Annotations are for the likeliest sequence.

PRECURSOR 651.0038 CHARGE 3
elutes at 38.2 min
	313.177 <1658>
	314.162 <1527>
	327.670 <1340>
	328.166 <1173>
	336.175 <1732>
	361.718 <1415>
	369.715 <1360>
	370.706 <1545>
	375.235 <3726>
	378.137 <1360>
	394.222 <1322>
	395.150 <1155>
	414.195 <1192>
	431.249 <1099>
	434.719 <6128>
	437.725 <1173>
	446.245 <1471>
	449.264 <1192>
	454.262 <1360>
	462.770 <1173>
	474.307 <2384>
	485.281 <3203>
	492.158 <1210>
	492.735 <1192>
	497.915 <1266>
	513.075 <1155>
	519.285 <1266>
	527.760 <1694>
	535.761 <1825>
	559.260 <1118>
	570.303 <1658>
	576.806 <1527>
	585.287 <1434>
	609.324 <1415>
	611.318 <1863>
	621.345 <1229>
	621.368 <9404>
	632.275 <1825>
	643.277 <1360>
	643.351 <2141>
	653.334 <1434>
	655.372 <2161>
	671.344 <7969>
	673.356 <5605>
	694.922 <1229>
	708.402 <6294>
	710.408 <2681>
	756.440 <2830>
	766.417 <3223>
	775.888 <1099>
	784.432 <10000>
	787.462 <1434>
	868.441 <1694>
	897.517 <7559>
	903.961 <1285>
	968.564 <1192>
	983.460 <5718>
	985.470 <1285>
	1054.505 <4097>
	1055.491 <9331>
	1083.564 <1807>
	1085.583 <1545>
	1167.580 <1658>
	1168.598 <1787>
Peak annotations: 375.235 = y_3 +SLR | 474.307 = y_4 +V | 621.368 = y_5 +F | 708.402 = y_6 +S | 868.441 = y_7 +C(cam) | 434.719 = y_7 2+ | 983.460 = y_8 +D | 1054.505 = y_9 +A | 527.760 = y_9 2+ | 1167.580 = y_10 +L | 570.303 = b_5 | 671.344 = b_6 +T | 336.175 = b_6 2+ | 784.432 = b_7 +L | 897.517 = b_8 +L | 449.264 = b_8 2+ | 968.564 = b_9 +A | 1083.564 = b_10 +D | 653.334 = b_6-H2O | 327.670 = b_6-NH3 2+ | 766.417 = b_7-H2O | 643.351 = a_6 | 756.440 = a_7
Proposed sequence: LREGNTLLADC(cam)SFVSLR [0.99]
Modifications: carbamidomethylation on C11 | Calculated monoisotopic mass: 1949.9993 Da | Bonds covered: 10 of 16 | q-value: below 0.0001 | From protein: Acetyltransferase (CCNA_00410, A0A0H3C4I8) | Position in protein: 47-63 | Organism: Caulobacter vibrioides

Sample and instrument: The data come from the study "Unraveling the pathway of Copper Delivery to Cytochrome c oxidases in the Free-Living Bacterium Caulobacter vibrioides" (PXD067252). Source organism: Caulobacter vibrioides NA1000. Recorded for this sample: strain: NA1000; material: whole cells. enzyme=trypsin. Which instrument? timsTOF Pro.